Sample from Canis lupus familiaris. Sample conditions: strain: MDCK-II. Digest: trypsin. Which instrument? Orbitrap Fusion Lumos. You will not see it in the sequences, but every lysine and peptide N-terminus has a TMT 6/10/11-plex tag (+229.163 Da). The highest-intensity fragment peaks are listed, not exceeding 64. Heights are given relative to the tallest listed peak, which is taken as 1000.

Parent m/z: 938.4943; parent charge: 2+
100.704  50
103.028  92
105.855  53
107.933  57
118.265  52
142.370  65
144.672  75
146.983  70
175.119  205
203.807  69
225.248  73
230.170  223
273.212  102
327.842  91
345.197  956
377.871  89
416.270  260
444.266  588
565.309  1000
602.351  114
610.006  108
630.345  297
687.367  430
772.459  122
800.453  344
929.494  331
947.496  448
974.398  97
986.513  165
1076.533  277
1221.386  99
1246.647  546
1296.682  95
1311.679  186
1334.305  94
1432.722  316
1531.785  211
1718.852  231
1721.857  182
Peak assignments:
175.119  y1 +R
565.309  y5
947.496  y9
1076.533  y10 +E
1246.647  y12 +GI
1432.722  y13 +W
1531.785  y14 +V
345.197  b1 +D
444.266  b2 +V
630.345  b3 +W
687.367  b4 +G
800.453  b5 +I
929.494  b6 +E
986.513  b7 +G
1311.679  b10 +PID
416.270  a2
602.351  a3
772.459  a5
230.170  intact tag
Putative IDs:
1. DVWGIEGPIDAAFTR	confident
Chemical formula: C83[13C]4H131N20[15N]O25 | Monoisotopic mass: 1874.9730 Da | Precursor mass error: +0.6 ppm | Intensity explained: 79% | Bonds covered: 9 of 14 | Observed mass: 1874.974 Da